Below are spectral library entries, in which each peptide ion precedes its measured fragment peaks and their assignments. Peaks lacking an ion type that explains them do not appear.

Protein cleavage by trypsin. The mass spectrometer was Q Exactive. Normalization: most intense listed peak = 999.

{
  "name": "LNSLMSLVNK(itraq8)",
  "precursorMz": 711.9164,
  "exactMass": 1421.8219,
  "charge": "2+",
  "peaks": [[104.053, 105, "immonium M"], [173.129, 286, "internal SL-CO"], [183.113, 172, "internal SL-H2O"], [201.123, 233, "internal SL"], [202.082, 263, "internal NS"], [211.108, 102, "b2-NH3"], [219.080, 65, "internal MS"], [228.134, 839, "b2"], [287.171, 79, "a3"], [297.156, 939, "b3-H2O"], [298.136, 82, "b3-NH3"], [305.208, 219, "cleaved tag"], [314.153, 162, "internal SLM-H2O"], [315.166, 804, "b3"], [332.163, 214, "internal SLM"], [410.239, 116, "b4-H2O"], [428.250, 67, "b4"], [451.313, 535, "y1"], [565.356, 999, "y2"], [664.424, 611, "y3"], [777.509, 112, "y4"], [864.541, 384, "y5"], [995.578, 305, "y6"]]
}
Confidence: 0.99